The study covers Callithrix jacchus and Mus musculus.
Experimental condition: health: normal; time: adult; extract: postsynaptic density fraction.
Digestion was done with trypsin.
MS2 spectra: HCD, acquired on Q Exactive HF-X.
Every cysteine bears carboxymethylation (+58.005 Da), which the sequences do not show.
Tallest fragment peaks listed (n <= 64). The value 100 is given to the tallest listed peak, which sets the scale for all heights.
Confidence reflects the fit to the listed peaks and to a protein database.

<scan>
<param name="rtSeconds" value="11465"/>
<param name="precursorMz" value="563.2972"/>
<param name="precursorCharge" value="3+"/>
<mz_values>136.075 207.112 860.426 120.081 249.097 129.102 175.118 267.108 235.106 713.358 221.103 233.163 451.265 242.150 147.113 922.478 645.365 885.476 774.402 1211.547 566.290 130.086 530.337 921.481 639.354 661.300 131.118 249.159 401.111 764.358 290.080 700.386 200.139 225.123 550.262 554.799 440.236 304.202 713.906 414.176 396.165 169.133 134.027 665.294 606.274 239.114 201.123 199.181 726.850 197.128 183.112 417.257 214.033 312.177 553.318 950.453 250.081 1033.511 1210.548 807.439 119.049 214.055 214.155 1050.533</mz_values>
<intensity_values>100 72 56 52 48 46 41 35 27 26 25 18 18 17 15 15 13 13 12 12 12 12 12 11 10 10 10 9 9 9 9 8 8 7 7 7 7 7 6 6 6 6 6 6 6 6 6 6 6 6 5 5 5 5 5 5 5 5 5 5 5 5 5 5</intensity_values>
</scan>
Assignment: RVPTANVSVVDLTCR (0.75)
Neutral mass: 1686.870 Da
Peak annotations: 120.081: b2-17^2; 175.118: y1; 550.262: y4; 639.354: b6; 665.294: y5; 764.358: y6; 807.439: b8-18; 950.453: y8